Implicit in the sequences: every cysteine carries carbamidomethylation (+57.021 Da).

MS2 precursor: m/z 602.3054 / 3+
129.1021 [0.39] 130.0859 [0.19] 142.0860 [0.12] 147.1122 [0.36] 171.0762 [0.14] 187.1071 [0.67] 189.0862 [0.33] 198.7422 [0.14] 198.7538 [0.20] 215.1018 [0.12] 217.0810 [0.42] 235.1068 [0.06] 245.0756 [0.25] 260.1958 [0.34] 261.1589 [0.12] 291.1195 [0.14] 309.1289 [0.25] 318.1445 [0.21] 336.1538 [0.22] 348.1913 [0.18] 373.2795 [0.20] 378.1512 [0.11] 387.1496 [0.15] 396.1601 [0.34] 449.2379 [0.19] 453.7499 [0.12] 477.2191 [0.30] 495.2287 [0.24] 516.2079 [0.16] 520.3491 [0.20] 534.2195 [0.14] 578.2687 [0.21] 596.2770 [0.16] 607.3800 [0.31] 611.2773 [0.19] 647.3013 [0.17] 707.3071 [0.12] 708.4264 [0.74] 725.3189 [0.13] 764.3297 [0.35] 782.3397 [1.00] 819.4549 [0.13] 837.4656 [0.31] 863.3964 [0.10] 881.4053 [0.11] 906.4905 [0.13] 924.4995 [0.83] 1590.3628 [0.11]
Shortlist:
* NGHSVTEGVSETSFLIK - 99%
Mass error: -3.3 ppm
Bond coverage: 14 of 16
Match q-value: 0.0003
Precursor neutral mass: 1803.894 Da
Fragment annotation:
ion	m/z
b8	782.3397
y8	924.4995
y6	708.4264
int(SV)	187.1071
int(SE)	217.0810
y1-H2O	129.1021
y1	147.1122
b8-H2O	764.3297
b4	396.1601
y2	260.1958
int(TS)	189.0862
y5	607.3800
y7	837.4656
b5-H2O	477.2191
b3	309.1289
b5	495.2287
int(TSF)	336.1538
b6-H2O	578.2687
int(TSF-H2O)	318.1445
y3	373.2795
y4	520.3491
int(TSFL)	449.2379
y1-NH3	130.0859
int(SFL)	348.1913
b6	596.2770
b3-H2O	291.1195
int(TS-H2O)	171.0762
y8-H2O	906.4905
b7	725.3189
y7-H2O	819.4549
b7-H2O	707.3071
int(FL)	261.1589
y8-H2O²⁺	453.7499
b9	881.4053
b4-H2O	378.1512
b9-H2O	863.3964
int(SF)	235.1068

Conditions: The analysed material came from Bos taurus. Proteolysis was carried out with trypsin. Run on Q Exactive.